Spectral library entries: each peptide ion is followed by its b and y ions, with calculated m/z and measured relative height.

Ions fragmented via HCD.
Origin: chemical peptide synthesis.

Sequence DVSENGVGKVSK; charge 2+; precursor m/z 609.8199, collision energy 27
* 147.113 13 [y1]
* 215.103 45 [b2]
* 234.145 27 [y2]
* 302.135 15 [b3]
* 333.213 13 [y3]
* 394.735 6 [y8++]
* 431.177 2 [b4]
* 459.256 7 [y9++]
* 461.308 2 [y4]
* 502.772 100 [y10++]
* 518.330 23 [y5]
* 536.767 3 [b11++]
* 552.306 19 [y11++]
* 602.242 2 [b6]
* 617.398 9 [y6]
* 674.420 34 [y7]
* 788.462 32 [y8]
* 917.505 15 [y9]
* 985.495 13 [b10]
* 1004.537 54 [y10]
* 1072.527 7 [b11]

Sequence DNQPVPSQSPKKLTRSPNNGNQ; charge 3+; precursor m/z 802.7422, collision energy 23
* 147.076 5 [y1]
* 230.077 9 [b2]
* 261.119 1 [y2]
* 358.136 18 [b3]
* 455.188 2 [b4]
* 554.257 5 [b5]
* 727.397 1 [y13++]
* 730.311 1 [y7]
* 878.458 1 [y16++]
* 926.985 52 [y17++]
* 976.519 7 [y18++]
* 1025.045 100 [y19++]
* 1089.075 2 [y20++]
* 1130.575 2 [b21++]

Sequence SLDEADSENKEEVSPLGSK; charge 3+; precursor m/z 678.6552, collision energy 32
* 147.113 5 [y1]
* 201.123 38 [b2]
* 234.145 7 [y2]
* 251.155 1 [y5++]
* 291.166 20 [y3]
* 316.150 17 [b3]
* 404.250 4 [y4]
* 445.193 4 [b4]
* 501.303 35 [y5]
* 516.230 1 [b5]
* 537.295 2 [y10++]
* 588.335 29 [y6]
* 594.317 6 [y11++]
* 631.257 1 [b6]
* 658.838 2 [y12++]
* 674.281 1 [b12++]
* 687.404 13 [y7]
* 702.354 23 [y13++]
* 759.868 22 [y14++]
* 795.386 31 [y15++]
* 816.446 13 [y8]
* 859.908 22 [y16++]
* 900.910 1 [b17++]
* 917.421 100 [y17++]
* 945.489 17 [y9]
* 973.963 2 [y18++]
* 1073.584 6 [y10]
* 1089.469 1 [b10]
* 1187.627 6 [y11]
* 1218.512 2 [b11]
* 1347.555 2 [b12]
* 1403.701 2 [y13]
* 1518.728 1 [y14]

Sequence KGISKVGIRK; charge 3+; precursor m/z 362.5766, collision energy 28
* 147.113 12 [y1]
* 394.261 20 [y7++]
* 450.803 15 [y8++]
* 470.309 17 [b9++]
* 473.319 100 [y4]
* 479.314 98 [y9++]
* 514.335 15 [b5]
* 572.388 44 [y5]
* 787.515 31 [y7]

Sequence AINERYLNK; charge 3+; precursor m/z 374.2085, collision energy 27
* 147.113 21 [y1]
* 185.128 7 [b2]
* 261.156 7 [y2]
* 299.171 4 [b3]
* 347.206 2 [y5++]
* 374.193 1 [b6++]
* 374.240 24 [y3]
* 411.727 3 [y6++]
* 468.749 100 [y7++]
* 525.291 26 [y8++]
* 537.303 1 [y4]
* 693.404 3 [y5]
* 936.490 2 [y7]

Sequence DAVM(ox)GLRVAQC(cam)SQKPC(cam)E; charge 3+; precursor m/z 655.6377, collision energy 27
* 148.060 38 [y1]
* 187.071 39 [b2]
* 286.140 24 [b3]
* 308.091 4 [y2]
* 380.195 7 [b7++]
* 405.144 45 [y3]
* 429.729 4 [b8++]
* 433.175 9 [b4]
* 454.684 5 [y7++]
* 529.277 7 [b10++]
* 533.239 13 [y4]
* 609.292 5 [b11++]
* 681.816 12 [y11++]
* 738.358 12 [y12++]
* 748.329 10 [y6]
* 759.382 11 [b7]
* 766.869 80 [y13++]
* 840.387 100 [y14++]
* 858.450 9 [b8]
* 889.921 17 [y15++]
* 908.360 16 [y7]
* 929.487 9 [b9]
* 1036.419 6 [y8]

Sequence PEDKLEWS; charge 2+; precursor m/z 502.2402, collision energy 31
* 106.050 32 [y1]
* 227.103 67 [b2]
* 292.129 71 [y2]
* 342.130 36 [b3]
* 356.679 9 [b6++]
* 421.172 5 [y3]
* 449.719 74 [b7++]
* 470.225 49 [b4]
* 534.256 3 [y4]
* 583.309 39 [b5]
* 662.351 15 [y5]
* 712.351 100 [b6]
* 777.378 66 [y6]
* 898.430 16 [b7]
* 906.420 73 [y7]

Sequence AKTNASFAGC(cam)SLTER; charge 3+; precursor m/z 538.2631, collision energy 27
* 175.119 9 [y1]
* 200.139 5 [b2]
* 208.119 1 [b4++]
* 259.650 4 [y4++]
* 287.153 2 [b6++]
* 301.187 1 [b3]
* 303.166 1 [y5++]
* 304.162 7 [y2]
* 360.687 4 [b7++]
* 383.182 21 [y6++]
* 396.206 7 [b8++]
* 405.209 53 [y3]
* 411.692 5 [y7++]
* 415.230 3 [b4]
* 424.717 5 [b9++]
* 447.211 7 [y8++]
* 486.267 9 [b5]
* 504.732 1 [b10++]
* 518.293 40 [y4]
* 520.745 4 [y9++]
* 548.248 2 [b11++]
* 564.261 1 [y10++]
* 573.299 19 [b6]
* 604.790 1 [b12++]
* 605.325 100 [y5]
* 655.314 1 [b13++]
* 707.325 1 [y13++]
* 720.367 36 [b7]
* 765.356 28 [y6]
* 771.372 1 [y14++]
* 791.405 16 [b8]
* 822.377 69 [y7]
* 848.426 15 [b9]
* 893.415 19 [y8]
* 1008.457 4 [b10]
* 1040.483 2 [y9]
* 1095.489 4 [b11]

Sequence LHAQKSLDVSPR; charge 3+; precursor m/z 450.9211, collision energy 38
* 175.119 100 [y1]
* 251.150 66 [b2]
* 272.172 27 [y2]
* 322.187 19 [b3]
* 359.204 37 [y3]
* 450.246 11 [b4]
* 458.272 61 [y4]
* 573.299 67 [y5]
* 686.383 25 [y6]
* 773.415 39 [y7]
* 901.510 14 [y8]

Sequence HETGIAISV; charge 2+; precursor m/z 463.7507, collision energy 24
* 118.086 26 [y1]
* 205.118 100 [y2]
* 361.695 11 [b7++]
* 405.211 23 [b8++]
* 538.262 11 [b5]
* 609.299 76 [b6]
* 722.383 87 [b7]
* 809.415 18 [b8]

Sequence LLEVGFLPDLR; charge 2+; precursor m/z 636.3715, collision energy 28
* 227.175 86 [b2]
* 288.203 14 [y2]
* 356.218 57 [b3]
* 500.283 49 [y4]
* 613.367 19 [y5]
* 760.435 28 [y6]
* 817.457 100 [y7]
* 916.525 54 [y8]
* 1045.568 37 [y9]